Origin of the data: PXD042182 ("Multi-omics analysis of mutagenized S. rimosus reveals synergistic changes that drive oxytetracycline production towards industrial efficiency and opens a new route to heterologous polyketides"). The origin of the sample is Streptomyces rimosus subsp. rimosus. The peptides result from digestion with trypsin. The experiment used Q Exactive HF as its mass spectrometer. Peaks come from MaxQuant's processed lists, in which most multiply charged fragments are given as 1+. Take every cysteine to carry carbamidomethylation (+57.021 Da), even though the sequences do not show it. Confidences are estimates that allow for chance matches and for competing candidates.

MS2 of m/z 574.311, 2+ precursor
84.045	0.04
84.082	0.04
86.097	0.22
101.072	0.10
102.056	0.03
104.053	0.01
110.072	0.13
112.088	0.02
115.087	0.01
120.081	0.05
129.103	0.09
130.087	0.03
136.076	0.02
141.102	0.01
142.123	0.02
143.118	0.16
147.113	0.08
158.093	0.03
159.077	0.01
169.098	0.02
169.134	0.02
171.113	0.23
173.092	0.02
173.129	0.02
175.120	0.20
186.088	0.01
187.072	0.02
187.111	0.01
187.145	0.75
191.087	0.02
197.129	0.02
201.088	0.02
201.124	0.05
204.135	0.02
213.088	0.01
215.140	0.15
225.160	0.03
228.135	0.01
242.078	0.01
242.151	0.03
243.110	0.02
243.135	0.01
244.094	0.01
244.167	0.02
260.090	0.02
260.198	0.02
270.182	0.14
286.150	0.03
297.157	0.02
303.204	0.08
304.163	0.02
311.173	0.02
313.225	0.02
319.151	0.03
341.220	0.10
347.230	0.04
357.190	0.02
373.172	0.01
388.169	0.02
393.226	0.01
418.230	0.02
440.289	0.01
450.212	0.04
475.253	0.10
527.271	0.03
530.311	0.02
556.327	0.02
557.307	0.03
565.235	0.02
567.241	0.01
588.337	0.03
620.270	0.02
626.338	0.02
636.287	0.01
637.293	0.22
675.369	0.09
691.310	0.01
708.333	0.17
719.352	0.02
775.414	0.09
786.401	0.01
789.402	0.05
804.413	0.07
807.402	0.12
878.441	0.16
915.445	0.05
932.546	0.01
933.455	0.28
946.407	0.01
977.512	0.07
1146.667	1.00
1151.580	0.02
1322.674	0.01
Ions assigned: y1 175.120, y5 637.293, y5^2 319.151, y6 708.333, y7 807.402, y8 878.441, y9 977.512, b2 171.113, b3 270.182, b4 341.220, b5 440.289, y1-NH3 158.093, y5-NH3 620.270, y6-NH3 691.310, a2 143.118, a4 313.225, int AVA 242.151, immonium R-NH3 112.088, immonium Y 136.076
Leading candidate: AVVAVAPYSDR
Reliability: confident, 99%
Elemental formula: C51H82N14O16
Calculated mass: 1146.6033 Da
Explained intensity: 28%
Bonds covered: 6 of 10
Order taken from the database: A1-V2, P7-D10